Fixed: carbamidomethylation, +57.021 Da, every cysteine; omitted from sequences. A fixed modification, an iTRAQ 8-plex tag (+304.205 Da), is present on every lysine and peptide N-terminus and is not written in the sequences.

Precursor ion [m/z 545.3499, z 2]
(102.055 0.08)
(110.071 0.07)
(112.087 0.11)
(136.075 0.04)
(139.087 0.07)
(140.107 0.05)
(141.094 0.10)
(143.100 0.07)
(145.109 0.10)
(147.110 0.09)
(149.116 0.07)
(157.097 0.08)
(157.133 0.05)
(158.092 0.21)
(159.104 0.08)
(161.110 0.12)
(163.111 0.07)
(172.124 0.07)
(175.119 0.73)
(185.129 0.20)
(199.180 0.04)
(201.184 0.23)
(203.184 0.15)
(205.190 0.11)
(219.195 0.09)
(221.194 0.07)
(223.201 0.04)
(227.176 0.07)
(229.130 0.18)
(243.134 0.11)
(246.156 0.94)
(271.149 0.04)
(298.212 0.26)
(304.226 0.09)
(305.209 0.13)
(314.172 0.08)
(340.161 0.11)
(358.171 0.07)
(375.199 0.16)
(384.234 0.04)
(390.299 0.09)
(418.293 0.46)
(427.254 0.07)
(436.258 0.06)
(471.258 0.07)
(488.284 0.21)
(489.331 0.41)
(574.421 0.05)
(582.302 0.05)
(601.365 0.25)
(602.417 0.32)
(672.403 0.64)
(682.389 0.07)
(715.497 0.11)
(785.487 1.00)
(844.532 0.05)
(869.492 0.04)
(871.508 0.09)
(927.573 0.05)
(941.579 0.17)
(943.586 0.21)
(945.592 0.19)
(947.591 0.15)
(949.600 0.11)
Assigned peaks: {"y1": 175.119, "y3": 375.199, "y4": 488.284, "y5": 601.365, "y6": 672.403, "b1": 418.293, "b2": 489.331, "b3": 602.417, "b4": 715.497, "y1-NH3": 158.092, "y3-NH3": 358.171, "y4-NH3": 471.258, "a1": 390.299, "a3": 574.421, "int(AIL)": 298.212, "int(LAE)": 314.172, "int(ILAE)": 427.254, "imm(E)": 102.055, "imm(R-NH3)": 112.087}
Proposed sequence: LAILAER
Assignment confidence: 0.60
Lower-ranked matches: LALLAER 0.30
Observed mass: 1088.685 Da

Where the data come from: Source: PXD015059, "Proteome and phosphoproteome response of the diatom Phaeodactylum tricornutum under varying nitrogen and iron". Species of origin: Phaeodactylum tricornutum. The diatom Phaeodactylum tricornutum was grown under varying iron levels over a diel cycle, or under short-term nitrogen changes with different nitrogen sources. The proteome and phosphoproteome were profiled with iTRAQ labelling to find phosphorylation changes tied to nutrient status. Sample details: material: cells. For digestion, trypsin was used. Instrument = LTQ Orbitrap Velos.